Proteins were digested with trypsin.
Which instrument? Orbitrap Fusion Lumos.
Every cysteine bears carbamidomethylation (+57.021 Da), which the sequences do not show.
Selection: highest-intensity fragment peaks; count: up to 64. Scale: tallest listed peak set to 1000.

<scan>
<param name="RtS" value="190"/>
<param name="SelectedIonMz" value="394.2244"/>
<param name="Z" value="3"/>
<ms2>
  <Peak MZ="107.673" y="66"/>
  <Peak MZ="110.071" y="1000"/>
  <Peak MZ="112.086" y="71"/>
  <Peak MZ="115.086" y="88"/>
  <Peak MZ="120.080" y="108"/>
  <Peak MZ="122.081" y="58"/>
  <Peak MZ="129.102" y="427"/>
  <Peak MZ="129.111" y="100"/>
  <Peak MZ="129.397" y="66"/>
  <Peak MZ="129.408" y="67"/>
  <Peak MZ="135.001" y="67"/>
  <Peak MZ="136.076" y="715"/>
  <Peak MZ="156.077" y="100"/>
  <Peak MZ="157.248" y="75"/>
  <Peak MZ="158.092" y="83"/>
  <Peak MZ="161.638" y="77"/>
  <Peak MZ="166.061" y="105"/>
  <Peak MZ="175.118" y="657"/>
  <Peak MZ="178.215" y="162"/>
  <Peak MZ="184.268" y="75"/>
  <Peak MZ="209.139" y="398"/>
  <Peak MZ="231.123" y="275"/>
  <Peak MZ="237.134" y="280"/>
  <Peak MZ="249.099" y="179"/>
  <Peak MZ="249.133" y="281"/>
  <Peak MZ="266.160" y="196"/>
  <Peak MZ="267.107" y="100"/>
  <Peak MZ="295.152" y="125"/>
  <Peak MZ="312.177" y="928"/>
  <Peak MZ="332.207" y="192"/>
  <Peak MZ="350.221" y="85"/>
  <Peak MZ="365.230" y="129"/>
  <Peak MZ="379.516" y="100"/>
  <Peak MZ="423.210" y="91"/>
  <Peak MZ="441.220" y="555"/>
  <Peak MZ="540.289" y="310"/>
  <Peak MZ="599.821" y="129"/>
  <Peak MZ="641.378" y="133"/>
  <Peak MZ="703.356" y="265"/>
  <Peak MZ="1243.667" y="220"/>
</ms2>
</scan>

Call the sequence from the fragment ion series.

The neutral mass calculated from the precursor m/z 394.2244 and charge 3+ is 1179.651 Da.

Stepping through the y ions from the C-terminus, beginning from water plus a proton (19.018):
y1 175.118: +156.100 = R
y2 312.177: +137.059 = H
y3 441.220: +129.043 = E
y4 540.289: +99.069 = V
y5 703.356: +163.067 = Y
From the end of the y ladder to the whole peptide (MH+): 477.30 = a gap, not read here

Series: b; read from: N-terminus; start: a proton (1.007):
b2 266.160: +265.153 = a gap that fits H + K (order open)
b3 365.230: +99.070 = V
b5 641.378: +276.148 = a gap that fits L/I + Y (order open)

b 365.230 plus y 703.356 differs from the neutral mass plus two protons by 113.08 = L/I

These singly charged ions give only part of the sequence: <gap 265.153>VLYVEHR. Read L as L or I.

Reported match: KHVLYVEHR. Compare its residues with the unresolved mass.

265.153: KH, 265.154 by calculation
Its calculated mass is 1179.651 Da, and the precursor gives 1179.651.

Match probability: 99%
Peak annotations: imm(H) 110.07, imm(R-NH3) 112.09, imm(Y) 136.08, y1-NH3 158.09, y1 175.12, int(HV-CO) 209.14, int(HV) 237.13, int(EH-H2O) 249.10, b2-NH3 249.13, b2 266.16, int(EH) 267.11, y2-NH3 295.15, y2 312.18, int(HVL) 350.22, b3 365.23, y3-H2O 423.21, y3 441.22, y4 540.29, b5 641.38, y5 703.36